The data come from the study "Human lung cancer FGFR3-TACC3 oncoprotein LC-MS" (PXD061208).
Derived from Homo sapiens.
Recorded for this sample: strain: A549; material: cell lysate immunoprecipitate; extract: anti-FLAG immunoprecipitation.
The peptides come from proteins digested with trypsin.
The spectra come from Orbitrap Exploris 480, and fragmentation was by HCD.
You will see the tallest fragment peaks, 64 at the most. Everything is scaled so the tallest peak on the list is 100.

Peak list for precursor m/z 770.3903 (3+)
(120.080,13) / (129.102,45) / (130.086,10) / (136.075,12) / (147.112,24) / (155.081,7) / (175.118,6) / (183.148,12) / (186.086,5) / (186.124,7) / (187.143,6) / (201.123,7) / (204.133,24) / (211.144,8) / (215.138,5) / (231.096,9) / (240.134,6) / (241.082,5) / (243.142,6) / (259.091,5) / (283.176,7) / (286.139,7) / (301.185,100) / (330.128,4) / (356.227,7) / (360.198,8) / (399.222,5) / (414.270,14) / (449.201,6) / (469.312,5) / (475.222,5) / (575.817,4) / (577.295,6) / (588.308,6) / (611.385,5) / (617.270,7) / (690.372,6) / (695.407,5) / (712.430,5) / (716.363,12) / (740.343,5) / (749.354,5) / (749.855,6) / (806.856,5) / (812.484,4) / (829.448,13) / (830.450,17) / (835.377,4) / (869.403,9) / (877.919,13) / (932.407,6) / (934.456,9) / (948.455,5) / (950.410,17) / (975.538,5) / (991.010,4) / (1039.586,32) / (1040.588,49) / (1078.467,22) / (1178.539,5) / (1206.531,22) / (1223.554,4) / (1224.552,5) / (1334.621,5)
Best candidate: EEAMRWFQQKYDGIILPGK (99%)
Mods: none | Precursor mass error: -7.9 ppm | Bond coverage: 14 of 18
Fragment ions:
120.080: immonium F
129.102: y1-H2O
130.086: y1-NH3
136.075: immonium Y
147.112: y1
155.081: internal PG
183.148: internal LP-CO
186.124: y2-H2O
204.133: y2
211.144: internal LP
231.096: a2
241.082: b2-H2O
259.091: b2
283.176: y3-H2O
286.139: internal DGI
301.185: y3
330.128: b3
399.222: internal DGII
414.270: y4
449.201: internal YDGI
617.270: b5
740.343: b11-H2O 2+
749.354: b11 2+
749.855: b11 2+ M+1
806.856: b12 2+
812.484: y8
835.377: b13 2+
932.407: b7-H2O
948.455: b15 2+
950.410: b7
975.538: y9
1078.467: b8
1178.539: a9
1206.531: b9
1334.621: b10
Looks chimeric with: NKIIAATIENAQPILQIDNAR (3+, m/z 769.43): y1 175.118, b2 243.142, b3 356.227, y3 360.198, b4 469.312, y4 475.222, y5 588.308, b6 611.385, b7 712.430, y6 716.363, y7 829.448, y9 1039.586